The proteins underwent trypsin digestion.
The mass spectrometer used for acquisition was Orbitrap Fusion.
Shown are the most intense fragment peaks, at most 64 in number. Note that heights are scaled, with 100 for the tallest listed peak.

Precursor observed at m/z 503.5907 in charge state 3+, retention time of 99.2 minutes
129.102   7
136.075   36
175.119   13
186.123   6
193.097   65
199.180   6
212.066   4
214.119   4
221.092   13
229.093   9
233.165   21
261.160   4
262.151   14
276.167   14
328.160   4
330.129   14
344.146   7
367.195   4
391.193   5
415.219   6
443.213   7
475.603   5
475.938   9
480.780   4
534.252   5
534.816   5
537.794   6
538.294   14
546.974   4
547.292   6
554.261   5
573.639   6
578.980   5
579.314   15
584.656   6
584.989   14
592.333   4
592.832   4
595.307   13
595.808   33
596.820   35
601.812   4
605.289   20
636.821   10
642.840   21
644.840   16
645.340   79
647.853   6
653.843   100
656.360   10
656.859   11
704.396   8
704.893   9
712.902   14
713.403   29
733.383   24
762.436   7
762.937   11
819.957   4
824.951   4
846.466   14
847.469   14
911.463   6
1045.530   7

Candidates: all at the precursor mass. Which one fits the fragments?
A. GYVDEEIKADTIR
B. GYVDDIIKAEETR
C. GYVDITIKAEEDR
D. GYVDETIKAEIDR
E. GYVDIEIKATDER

B: GYVDDIIKAEETR.

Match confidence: high, 99%
Matched peaks: 136.075 -> immonium Y, 175.119 -> y1, 193.097 -> a2, 221.092 -> b2, 276.167 -> y2, 330.129 -> int VDD, 344.146 -> int DDI, 367.195 -> y6²⁺, 443.213 -> int VDDI, 534.252 -> y4, 537.794 -> y9²⁺, 595.307 -> y10²⁺, 605.289 -> y5, 644.840 -> y11²⁺, 733.383 -> y6, 846.466 -> y7, 847.469 -> y7 13C